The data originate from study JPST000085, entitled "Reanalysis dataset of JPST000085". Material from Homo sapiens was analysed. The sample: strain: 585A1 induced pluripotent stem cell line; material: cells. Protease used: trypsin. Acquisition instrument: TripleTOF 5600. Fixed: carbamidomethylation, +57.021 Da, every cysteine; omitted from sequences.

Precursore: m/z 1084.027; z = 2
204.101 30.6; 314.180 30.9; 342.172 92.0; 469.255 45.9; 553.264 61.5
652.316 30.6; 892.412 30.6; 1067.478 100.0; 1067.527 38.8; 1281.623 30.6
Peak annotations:
342.172  b3
553.264  y5
892.412  y8-NH3
1281.623  y12
Peptide: [Acetyl]-ADILSQSETLASQDLSGDFK, low, 60%
Observed mass: 2166.039 Da